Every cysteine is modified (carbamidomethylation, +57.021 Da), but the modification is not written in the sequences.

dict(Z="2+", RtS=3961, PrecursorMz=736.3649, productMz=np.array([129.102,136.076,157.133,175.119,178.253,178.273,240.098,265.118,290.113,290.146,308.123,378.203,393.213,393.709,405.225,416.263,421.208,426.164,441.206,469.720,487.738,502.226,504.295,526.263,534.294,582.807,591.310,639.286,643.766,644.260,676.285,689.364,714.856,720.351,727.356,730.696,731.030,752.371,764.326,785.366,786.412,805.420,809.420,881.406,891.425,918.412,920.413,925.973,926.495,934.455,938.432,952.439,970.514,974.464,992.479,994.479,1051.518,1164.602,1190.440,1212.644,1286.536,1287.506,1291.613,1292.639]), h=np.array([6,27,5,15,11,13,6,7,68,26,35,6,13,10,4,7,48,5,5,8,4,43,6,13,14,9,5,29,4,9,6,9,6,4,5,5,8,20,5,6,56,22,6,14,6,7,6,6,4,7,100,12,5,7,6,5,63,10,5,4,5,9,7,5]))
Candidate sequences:
- [Carbamyl]-TYIIGELHPDDR: 90%
Theoretical neutral mass: 1470.7103 Da
Precursor error: +3.4 ppm
Share of listed intensity explained: 64%
Backbone bonds with an ion: 9 of 11
Species: Mus musculus
Precursor neutral mass: 1470.715 Da
Residues the ladder does not order: T1-Y2, P9-D10
Ions assigned: imm. Y = 136.076, y1 = 175.119, b2-H2O = 290.113, y2 = 290.146, b2 = 308.123, a3 = 393.213, b3 = 421.208, y7 2+ = 441.206, y8 2+ = 469.720, y4 = 502.226, y9 2+ = 526.263, b4 = 534.294, y10 2+ = 582.807, b5 = 591.310, y5 = 639.286, b6 = 720.351, parent-H2O 2+ = 727.356, y6 = 752.371, y7 = 881.406, y8-H2O = 920.413, y8 = 938.432, y9 = 1051.518, y10 = 1164.602

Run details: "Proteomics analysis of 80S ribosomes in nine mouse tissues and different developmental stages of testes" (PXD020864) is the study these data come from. Species of origin: Mus musculus. Conditions of this sample: material: liver; time: adult; extract: 80S ribosome (monosome) proteins. The protease here was trypsin. Mass spectrometer Orbitrap Fusion Lumos, fragmentation HCD.